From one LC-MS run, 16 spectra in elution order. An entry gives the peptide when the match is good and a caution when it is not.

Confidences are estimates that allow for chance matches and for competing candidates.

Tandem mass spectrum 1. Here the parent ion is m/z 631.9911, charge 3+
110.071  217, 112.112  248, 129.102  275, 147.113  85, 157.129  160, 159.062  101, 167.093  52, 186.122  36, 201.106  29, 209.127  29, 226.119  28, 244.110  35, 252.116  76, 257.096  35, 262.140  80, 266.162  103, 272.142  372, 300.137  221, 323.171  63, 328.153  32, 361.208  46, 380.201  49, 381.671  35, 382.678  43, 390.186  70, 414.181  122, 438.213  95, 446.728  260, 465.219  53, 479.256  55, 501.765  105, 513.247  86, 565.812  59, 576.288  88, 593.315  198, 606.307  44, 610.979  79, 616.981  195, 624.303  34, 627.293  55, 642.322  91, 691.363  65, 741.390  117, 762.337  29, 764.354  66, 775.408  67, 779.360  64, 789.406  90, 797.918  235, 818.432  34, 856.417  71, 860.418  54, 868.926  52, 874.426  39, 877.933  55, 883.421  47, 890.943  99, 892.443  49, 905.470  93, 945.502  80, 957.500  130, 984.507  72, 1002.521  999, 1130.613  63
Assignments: nothing assigned
Match: no confident match

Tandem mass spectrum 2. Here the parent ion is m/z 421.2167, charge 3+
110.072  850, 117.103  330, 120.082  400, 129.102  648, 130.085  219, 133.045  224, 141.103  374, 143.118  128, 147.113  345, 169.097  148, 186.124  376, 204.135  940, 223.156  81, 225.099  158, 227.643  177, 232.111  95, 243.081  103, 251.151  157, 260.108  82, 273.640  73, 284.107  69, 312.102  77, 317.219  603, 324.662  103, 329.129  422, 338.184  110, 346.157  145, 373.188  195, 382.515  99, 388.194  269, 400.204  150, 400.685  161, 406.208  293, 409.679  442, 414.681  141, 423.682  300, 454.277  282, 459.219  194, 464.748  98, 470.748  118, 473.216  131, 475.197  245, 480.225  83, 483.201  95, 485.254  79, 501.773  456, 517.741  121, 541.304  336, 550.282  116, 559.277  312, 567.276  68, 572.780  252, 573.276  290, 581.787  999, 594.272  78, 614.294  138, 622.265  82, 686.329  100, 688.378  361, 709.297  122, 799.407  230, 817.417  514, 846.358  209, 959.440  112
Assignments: 110.072 = immonium H, 120.082 = immonium F, 129.102 = y1-H2O, 130.085 = y1-NH3, 133.045 = immonium C(cam), 147.113 = y1, 186.124 = y2-H2O, 204.135 = y2, 223.156 = int(HL-CO), 225.099 = int(SH), 227.643 = y4^2+, 232.111 = a2, 251.151 = int(HL), 260.108 = b2, 317.219 = y3, 338.184 = int(SHL), 346.157 = int(C[+57.0215]K[+57.0215]), 388.194 = y9^3+, 454.277 = y4, 473.216 = b7^2+, 475.197 = int(C[+57.0215]K[+57.0215]E), 485.254 = int(FSHL), 501.773 = y8^2+, 572.780 = y9-H2O^2+, 573.276 = y9-NH3^2+, 581.787 = y9^2+, 622.265 = int(C[+57.0215]K[+57.0215]EF), 688.378 = y6, 799.407 = y7-H2O, 817.417 = y7
Match: VC[+57.0215]K[+57.0215]EFSHLGK [leaning]

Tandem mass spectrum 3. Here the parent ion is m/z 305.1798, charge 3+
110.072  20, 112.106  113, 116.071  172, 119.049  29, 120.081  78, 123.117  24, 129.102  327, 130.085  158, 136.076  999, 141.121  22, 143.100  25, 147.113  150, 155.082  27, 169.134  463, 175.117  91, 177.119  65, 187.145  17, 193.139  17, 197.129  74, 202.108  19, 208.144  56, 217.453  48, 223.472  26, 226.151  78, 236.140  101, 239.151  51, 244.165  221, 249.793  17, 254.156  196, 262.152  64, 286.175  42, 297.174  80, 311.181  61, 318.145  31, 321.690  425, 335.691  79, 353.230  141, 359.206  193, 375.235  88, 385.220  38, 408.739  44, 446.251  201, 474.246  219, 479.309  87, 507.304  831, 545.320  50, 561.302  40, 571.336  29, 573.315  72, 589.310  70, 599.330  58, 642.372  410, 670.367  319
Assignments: 129.102 = y1-H2O, 130.085 = y1-NH3, 136.076 = immonium Y, 147.113 = y1, 155.082 = int(PG), 169.134 = a2, 177.119 = b3^2+, 197.129 = b2, 244.165 = y2, 254.156 = b5^2+, 311.181 = int(RPG), 318.145 = int(PGY), 335.691 = b6^2+, 353.230 = b3, 359.206 = y6^2+, 408.739 = y7^2+, 474.246 = int(RPGY), 479.309 = a5, 507.304 = b5, 561.302 = y5, 642.372 = a6, 670.367 = b6
Match: [+26.0157]-AVRPGYPK [fairly confident]

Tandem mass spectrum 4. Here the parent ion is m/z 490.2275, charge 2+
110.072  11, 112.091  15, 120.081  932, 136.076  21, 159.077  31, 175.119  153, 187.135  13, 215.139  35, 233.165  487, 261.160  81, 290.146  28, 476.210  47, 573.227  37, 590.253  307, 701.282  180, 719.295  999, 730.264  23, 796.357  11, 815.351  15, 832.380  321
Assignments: 120.081 = immonium F, 175.119 = y1, 233.165 = a2, 261.160 = b2, 290.146 = y2, 476.210 = y3, 573.227 = y4-NH3, 590.253 = y4, 701.282 = y5-H2O, 719.295 = y5, 815.351 = y6-NH3, 832.380 = y6
Match: FLENE[+57.0215]DR [leaning]

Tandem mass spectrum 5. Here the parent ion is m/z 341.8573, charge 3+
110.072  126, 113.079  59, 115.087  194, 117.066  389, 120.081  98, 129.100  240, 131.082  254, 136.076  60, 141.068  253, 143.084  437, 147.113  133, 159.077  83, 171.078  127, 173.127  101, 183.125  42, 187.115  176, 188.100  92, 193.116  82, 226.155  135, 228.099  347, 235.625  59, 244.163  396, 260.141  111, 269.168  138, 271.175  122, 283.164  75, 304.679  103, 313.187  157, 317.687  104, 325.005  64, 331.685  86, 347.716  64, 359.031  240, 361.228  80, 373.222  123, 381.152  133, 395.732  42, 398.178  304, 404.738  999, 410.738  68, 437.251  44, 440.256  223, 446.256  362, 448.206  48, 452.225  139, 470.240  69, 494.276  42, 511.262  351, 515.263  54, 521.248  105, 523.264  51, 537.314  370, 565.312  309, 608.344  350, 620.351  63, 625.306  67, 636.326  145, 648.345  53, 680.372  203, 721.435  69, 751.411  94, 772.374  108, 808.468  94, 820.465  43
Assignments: 110.072 = immonium H, 147.113 = y1, 226.155 = y2-H2O, 244.163 = y2, 395.732 = y7-H2O^2+, 404.738 = y7^2+, 721.435 = y6, 808.468 = y7
Match: QSSH[+57.0215]LGLPK [doubtful]

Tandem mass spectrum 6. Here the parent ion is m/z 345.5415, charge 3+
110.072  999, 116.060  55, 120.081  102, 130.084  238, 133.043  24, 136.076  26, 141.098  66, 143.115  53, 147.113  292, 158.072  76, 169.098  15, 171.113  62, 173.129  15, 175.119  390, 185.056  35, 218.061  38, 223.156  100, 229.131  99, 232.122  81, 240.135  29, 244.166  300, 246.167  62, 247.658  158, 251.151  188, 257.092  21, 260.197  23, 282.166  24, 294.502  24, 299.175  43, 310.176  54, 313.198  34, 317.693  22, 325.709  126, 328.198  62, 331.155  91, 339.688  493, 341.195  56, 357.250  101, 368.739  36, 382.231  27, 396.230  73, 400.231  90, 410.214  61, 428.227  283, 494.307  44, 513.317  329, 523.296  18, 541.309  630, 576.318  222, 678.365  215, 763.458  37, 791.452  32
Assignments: 110.072 = immonium H, 130.084 = y1-NH3, 147.113 = y1, 223.156 = int(LH-CO), 244.166 = y2, 247.658 = y4^2+, 251.151 = int(LH), 313.198 = a3, 339.688 = b6^2+, 341.195 = b3, 357.250 = y3, 396.230 = b7^2+, 400.231 = a4, 410.214 = b4-H2O, 428.227 = b4, 494.307 = y4, 513.317 = a5, 523.296 = b5-H2O, 541.309 = b5, 678.365 = b6, 763.458 = a7, 791.452 = b7
Match: [+26.0157]-RSASLHLPK [leaning]

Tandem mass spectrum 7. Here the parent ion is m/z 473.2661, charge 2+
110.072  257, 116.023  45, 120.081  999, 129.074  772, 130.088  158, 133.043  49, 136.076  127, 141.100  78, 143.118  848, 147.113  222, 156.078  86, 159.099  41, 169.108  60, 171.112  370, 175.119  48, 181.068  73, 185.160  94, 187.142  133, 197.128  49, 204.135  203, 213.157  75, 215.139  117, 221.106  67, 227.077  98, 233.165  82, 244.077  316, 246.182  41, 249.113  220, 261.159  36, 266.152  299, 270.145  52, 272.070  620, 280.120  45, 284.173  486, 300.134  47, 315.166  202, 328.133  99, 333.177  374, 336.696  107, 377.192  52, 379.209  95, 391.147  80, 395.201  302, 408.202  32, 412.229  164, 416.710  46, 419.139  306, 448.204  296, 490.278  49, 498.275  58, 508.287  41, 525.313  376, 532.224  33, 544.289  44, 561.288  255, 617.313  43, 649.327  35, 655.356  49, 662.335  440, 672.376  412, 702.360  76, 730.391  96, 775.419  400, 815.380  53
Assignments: 130.088 = y1-NH3, 143.118 = a2, 147.113 = y1, 171.112 = b2, 315.166 = y2-H2O, 333.177 = y2, 379.209 = y6-H2O^2+, 448.204 = y3, 561.288 = y4, 662.335 = y5, 775.419 = y6
Match: AVLTIDE[+57.0215]K [leaning]

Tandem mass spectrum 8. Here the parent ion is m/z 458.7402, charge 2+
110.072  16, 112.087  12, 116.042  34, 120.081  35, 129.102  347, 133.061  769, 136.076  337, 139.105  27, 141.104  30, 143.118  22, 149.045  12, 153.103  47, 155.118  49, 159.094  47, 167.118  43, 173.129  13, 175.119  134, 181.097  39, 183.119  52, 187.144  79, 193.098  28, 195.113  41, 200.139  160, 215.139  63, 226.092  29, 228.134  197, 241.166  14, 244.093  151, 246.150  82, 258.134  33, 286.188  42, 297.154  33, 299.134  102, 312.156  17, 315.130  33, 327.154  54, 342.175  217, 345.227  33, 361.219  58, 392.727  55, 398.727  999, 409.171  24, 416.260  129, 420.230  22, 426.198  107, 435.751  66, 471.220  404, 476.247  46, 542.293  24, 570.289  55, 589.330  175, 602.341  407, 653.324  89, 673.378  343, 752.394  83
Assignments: 129.102 = a1, 133.061 = y1, 200.139 = a2, 228.134 = b2, 315.130 = int(ANE), 342.175 = b3, 471.220 = b4, 542.293 = a5, 570.289 = b5, 653.324 = b6-H2O
Match: [+57.0215]-VANEVTLN [tentative]

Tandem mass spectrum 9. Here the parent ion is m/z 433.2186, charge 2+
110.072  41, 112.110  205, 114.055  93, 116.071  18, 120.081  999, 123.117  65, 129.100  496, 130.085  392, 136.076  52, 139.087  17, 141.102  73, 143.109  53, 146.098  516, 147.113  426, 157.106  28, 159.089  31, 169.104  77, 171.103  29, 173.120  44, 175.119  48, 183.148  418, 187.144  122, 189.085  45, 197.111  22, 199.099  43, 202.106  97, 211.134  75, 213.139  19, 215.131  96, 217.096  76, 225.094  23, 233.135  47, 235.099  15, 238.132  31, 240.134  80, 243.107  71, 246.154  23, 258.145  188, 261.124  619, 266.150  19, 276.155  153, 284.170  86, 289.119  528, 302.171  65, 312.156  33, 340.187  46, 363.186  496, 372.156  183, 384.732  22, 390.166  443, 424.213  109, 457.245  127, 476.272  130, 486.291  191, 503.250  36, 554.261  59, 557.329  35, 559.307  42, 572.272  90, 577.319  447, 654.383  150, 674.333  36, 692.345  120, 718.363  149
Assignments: 120.081 = immonium F, 130.085 = y1-NH3, 146.098 = a1, 147.113 = y1, 258.145 = y2-H2O, 261.124 = a2, 276.155 = y2, 289.119 = b2, 302.171 = int(TIS), 363.186 = y3, 372.156 = b3-H2O, 390.166 = b3, 424.213 = precursor-H2O^2+, 476.272 = y4, 503.250 = b4, 559.307 = y5-H2O, 572.272 = b5-H2O, 577.319 = y5, 674.333 = y6-H2O, 692.345 = y6
Match: [+26.0157]-FDTISEK [fairly confident]

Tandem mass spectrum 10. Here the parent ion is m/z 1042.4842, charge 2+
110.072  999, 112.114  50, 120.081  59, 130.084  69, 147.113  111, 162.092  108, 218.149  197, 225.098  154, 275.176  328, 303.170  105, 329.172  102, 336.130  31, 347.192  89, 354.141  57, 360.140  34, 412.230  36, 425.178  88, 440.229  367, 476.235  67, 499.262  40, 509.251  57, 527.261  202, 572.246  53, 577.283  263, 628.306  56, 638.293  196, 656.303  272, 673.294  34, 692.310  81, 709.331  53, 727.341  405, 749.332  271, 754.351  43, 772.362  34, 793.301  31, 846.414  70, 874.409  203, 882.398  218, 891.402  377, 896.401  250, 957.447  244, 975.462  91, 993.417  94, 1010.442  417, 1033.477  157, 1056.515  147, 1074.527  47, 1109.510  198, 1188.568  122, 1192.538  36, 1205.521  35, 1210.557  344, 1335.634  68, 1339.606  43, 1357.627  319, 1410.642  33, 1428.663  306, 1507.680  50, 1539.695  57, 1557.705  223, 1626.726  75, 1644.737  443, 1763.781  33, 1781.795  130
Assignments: 110.072 = immonium H, 112.114 = a1, 120.081 = immonium F, 130.084 = y1-NH3, 147.113 = y1, 218.149 = y2, 225.098 = int(HS), 275.176 = a2, 303.170 = b2, 336.130 = int(HSE-H2O), 347.192 = y3, 354.141 = int(HSE), 360.140 = int(TEE), 412.230 = a3, 425.178 = int(HSEA), 440.229 = b3, 476.235 = y4, 509.251 = b4-H2O, 527.261 = b4, 577.283 = y5, 628.306 = a5, 638.293 = b5-H2O, 656.303 = b5, 692.310 = y6, 709.331 = b6-H2O, 727.341 = b6, 749.332 = y7, 754.351 = b13^2+, 846.414 = a7, 874.409 = b7, 882.398 = y16-H2O^2+, 891.402 = y16^2+, 896.401 = y8, 957.447 = b8-H2O, 975.462 = b8, 993.417 = y9-NH3, 1010.442 = y9, 1033.477 = precursor-H2O^2+, 1056.515 = b9-H2O, 1074.527 = b9, 1109.510 = y10, 1188.568 = b10, 1192.538 = y11-H2O, 1210.557 = y11, 1335.634 = b11, 1339.606 = y12-H2O, 1357.627 = y12, 1410.642 = y13-H2O, 1428.663 = y13, 1507.680 = b13, 1539.695 = y14-H2O, 1557.705 = y14, 1626.726 = y15-H2O, 1644.737 = y15, 1763.781 = y16-H2O, 1781.795 = y16
Match: [+26.0157]-LYHSEAFTVNFGDTEEAK [fairly confident]

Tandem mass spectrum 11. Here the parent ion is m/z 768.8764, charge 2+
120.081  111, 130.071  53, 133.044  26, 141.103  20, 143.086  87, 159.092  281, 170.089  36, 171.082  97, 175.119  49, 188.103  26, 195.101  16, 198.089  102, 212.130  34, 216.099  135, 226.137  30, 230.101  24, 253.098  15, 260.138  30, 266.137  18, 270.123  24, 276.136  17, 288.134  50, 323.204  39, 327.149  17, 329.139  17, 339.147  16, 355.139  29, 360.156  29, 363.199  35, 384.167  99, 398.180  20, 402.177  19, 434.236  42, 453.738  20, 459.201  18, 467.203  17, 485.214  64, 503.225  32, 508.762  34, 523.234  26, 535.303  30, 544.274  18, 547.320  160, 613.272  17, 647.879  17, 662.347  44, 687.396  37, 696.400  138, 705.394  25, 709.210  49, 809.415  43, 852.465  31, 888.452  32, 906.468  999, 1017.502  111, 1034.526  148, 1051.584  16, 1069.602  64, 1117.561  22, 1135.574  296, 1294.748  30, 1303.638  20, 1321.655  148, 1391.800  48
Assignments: 120.081 = immonium F, 159.092 = immonium W, 175.119 = y1, 188.103 = a2, 198.089 = b2-H2O, 216.099 = b2, 260.138 = int(TW-CO), 270.123 = int(TW-H2O), 288.134 = int(TW), 360.156 = int(PFD), 363.199 = y3, 384.167 = b3-H2O, 402.177 = b3, 434.236 = y4, 453.738 = y8^2+, 485.214 = b4-H2O, 503.225 = b4, 508.762 = y9-H2O^2+, 544.274 = int(PFDLA), 547.320 = y5, 613.272 = b5-H2O, 662.347 = y6, 809.415 = y7, 888.452 = y8-H2O, 906.468 = y8, 1017.502 = y9-NH3, 1034.526 = y9, 1117.561 = y10-H2O, 1135.574 = y10, 1303.638 = y11-H2O, 1321.655 = y11
Match: [+57.0215]-GTWTQPFDLASTR [leaning]

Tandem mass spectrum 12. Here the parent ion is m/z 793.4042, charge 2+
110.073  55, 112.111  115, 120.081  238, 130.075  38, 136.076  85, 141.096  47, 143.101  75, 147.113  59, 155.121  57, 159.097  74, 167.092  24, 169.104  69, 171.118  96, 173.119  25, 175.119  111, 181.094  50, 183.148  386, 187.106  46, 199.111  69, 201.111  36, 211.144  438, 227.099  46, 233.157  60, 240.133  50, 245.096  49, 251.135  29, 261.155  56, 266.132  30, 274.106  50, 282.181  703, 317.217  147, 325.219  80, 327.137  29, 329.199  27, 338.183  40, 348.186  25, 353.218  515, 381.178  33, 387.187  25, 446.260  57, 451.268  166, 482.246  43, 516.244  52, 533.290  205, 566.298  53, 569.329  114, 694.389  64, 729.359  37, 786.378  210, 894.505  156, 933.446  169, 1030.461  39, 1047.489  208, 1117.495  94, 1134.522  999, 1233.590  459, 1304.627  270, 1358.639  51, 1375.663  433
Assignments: 112.111 = a1, 120.081 = immonium F, 136.076 = immonium Y, 175.119 = y1, 183.148 = a2, 187.106 = int(VS), 211.144 = b2, 282.181 = b3, 338.183 = y2, 353.218 = b4, 451.268 = y3, 566.298 = y4, 729.359 = y5, 786.378 = y6, 933.446 = y7, 1030.461 = y8-NH3, 1047.489 = y8, 1117.495 = y9-NH3, 1134.522 = y9, 1233.590 = y10, 1304.627 = y11, 1358.639 = y12-NH3, 1375.663 = y12
Match: [+26.0157]-LAAAVSNFGYDLYR [fairly confident]

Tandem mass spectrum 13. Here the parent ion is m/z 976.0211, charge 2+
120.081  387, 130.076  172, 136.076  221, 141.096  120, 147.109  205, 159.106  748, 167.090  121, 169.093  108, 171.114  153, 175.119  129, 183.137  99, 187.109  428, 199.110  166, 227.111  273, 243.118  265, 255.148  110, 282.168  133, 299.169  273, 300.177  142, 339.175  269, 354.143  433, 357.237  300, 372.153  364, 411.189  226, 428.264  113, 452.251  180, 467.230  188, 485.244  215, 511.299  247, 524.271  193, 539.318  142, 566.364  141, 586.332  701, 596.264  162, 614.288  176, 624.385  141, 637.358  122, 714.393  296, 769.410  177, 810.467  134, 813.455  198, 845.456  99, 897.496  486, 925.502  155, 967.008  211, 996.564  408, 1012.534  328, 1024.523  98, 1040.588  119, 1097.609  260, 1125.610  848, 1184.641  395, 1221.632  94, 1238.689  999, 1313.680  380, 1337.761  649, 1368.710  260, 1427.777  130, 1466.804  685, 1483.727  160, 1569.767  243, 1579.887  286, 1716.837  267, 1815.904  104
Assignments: 354.143 = b3-H2O, 372.153 = b3, 467.230 = b4-H2O, 511.299 = y4, 596.264 = b5-H2O, 624.385 = y5, 810.467 = y6, 897.496 = y7, 967.008 = precursor-H2O^2+, 996.564 = y8, 1125.610 = y9, 1238.689 = y10, 1337.761 = y11, 1466.804 = y12, 1579.887 = y13
Match: ENQLEVLEVSWLH[+57.0215]GLK [leaning]

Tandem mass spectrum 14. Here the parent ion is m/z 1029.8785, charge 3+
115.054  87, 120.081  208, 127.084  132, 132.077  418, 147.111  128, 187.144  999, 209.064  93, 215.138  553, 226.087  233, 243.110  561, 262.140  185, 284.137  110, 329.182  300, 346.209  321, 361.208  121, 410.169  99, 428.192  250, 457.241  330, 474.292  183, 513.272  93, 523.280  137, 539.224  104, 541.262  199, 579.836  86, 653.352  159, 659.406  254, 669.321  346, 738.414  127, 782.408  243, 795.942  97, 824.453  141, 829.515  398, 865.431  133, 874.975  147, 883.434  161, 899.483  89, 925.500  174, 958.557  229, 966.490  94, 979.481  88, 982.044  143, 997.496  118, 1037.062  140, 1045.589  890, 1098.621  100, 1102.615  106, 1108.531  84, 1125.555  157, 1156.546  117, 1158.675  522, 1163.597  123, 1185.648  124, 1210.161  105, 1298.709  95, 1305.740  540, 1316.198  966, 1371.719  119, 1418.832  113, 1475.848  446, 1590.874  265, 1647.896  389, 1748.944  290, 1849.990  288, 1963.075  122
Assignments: 120.081 = immonium F, 147.111 = y1, 187.144 = a2, 215.138 = b2, 243.110 = int(NQ), 262.140 = y2, 329.182 = b3, 361.208 = y3, 457.241 = b4, 474.292 = y4, 541.262 = int(PDSQL), 669.321 = b6, 795.942 = y14^2+, 824.453 = y15^2+, 874.975 = y16^2+, 925.500 = y17^2+, 979.481 = b9-H2O, 982.044 = y18^2+, 997.496 = b9, 1037.062 = y19-H2O^2+, 1102.615 = y20^2+, 1108.531 = b10-NH3, 1125.555 = b10, 1210.161 = y22^2+, 1316.198 = y24^2+, 1371.719 = y25-NH3^2+, 1590.874 = y14, 1647.896 = y15, 1748.944 = y16, 1849.990 = y17, 1963.075 = y18
Match: TLNQPDSQLQLTTGNGLFLSEGLK[+58.0055]LVDK [tentative]

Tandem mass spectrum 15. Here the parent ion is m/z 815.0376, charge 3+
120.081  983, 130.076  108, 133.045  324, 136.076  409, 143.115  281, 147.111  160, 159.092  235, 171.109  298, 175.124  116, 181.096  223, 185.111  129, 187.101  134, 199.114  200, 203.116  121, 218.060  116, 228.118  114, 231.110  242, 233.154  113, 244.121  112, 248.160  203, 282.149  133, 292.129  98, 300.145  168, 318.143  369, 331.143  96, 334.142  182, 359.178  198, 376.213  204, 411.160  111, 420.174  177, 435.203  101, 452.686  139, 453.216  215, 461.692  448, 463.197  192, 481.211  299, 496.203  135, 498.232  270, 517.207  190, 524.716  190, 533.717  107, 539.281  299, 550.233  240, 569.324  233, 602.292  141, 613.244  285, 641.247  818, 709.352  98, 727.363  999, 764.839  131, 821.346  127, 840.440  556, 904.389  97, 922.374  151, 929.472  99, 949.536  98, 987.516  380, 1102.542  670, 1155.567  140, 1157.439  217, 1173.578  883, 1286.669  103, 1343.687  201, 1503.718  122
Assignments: 120.081 = immonium F, 133.045 = immonium C(cam), 136.076 = immonium Y, 147.111 = y1, 203.116 = a2, 218.060 = int(C[+57.0215]G), 231.110 = b2, 248.160 = y2, 292.129 = int(YQ), 318.143 = b3, 331.143 = int(C[+57.0215]GI), 334.142 = int(ADF), 376.213 = y3, 453.216 = a4, 463.197 = b4-H2O, 481.211 = b4, 517.207 = int(PTTC[+57.0215]G), 539.281 = y4, 613.244 = a5, 641.247 = b5, 709.352 = y6-H2O, 727.363 = y6, 840.440 = y7, 922.374 = b8-H2O, 987.516 = y8, 1102.542 = y9, 1155.567 = y10-H2O, 1157.439 = b10, 1173.578 = y10, 1286.669 = y11, 1343.687 = y12, 1503.718 = y13
Match: [+26.0157]-FGSYC[+57.0215]PTTC[+57.0215]GIADFLSTYQTK [fairly confident]

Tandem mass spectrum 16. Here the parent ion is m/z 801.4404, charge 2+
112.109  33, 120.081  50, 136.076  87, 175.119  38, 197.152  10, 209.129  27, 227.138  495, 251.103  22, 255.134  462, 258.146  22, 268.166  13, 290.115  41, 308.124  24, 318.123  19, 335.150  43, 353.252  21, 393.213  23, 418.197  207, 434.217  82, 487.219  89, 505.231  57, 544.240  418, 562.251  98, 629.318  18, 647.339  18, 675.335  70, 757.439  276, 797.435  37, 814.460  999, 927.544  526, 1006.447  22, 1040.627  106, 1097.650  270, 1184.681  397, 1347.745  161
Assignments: 136.076 = immonium Y, 175.119 = y1, 227.138 = a2, 251.103 = int(YS), 255.134 = b2, 258.146 = int(SGL), 268.166 = int(IGP), 290.115 = int(YSG-H2O), 308.124 = int(YSG), 318.123 = y2-NH3, 335.150 = y2, 418.197 = b3, 434.217 = y3, 487.219 = b4-H2O, 505.231 = b4, 544.240 = b5-H2O, 562.251 = b5, 647.339 = a6, 675.335 = b6, 757.439 = y6, 797.435 = y7-NH3, 814.460 = y7, 927.544 = y8, 1040.627 = y9, 1097.650 = y10, 1184.681 = y11, 1347.745 = y12
Match: [+26.0157]-DLYSGLIGPLIVC[+57.0215]R [fairly confident]

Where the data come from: organism=Homo sapiens. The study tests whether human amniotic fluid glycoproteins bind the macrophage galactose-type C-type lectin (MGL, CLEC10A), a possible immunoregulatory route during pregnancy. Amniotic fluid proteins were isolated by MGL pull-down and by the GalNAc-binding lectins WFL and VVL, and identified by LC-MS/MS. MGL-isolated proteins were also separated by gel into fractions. Sample details: material: amniotic fluid. Protein cleavage by trypsin. Spectra from Orbitrap Exploris 480.